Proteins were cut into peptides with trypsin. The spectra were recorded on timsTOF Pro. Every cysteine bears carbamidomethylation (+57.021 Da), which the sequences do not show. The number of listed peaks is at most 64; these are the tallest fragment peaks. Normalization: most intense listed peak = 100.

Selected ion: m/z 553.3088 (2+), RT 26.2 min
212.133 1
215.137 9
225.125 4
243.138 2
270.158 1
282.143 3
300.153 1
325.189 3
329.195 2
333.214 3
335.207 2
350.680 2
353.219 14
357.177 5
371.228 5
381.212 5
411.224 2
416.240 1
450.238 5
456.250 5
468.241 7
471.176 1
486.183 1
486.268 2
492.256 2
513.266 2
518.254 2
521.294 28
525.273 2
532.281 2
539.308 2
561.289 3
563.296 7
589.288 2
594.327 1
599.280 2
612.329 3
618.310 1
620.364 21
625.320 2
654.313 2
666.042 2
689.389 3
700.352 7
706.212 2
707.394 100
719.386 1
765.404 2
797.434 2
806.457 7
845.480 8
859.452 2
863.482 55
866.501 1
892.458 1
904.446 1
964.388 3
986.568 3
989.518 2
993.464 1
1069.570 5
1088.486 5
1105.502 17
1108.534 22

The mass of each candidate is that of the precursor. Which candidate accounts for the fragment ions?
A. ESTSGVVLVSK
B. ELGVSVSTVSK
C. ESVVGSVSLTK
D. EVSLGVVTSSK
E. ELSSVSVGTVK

Best fit: B
b and y ions that find a matching peak: 1 for A, 8 for B, 0 for C, 2 for D and 2 for E.

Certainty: 99%
Assignments: 215.137 is a2, 225.125 is b2-H2O, 243.138 is b2, 282.143 is b3-H2O, 300.153 is b3, 333.214 is y3, 381.212 is b4-H2O, 468.241 is b5-H2O, 521.294 is y5, 620.364 is y6, 689.389 is y7-H2O, 707.394 is y7, 806.457 is y8, 845.480 is y9-H2O, 863.482 is y9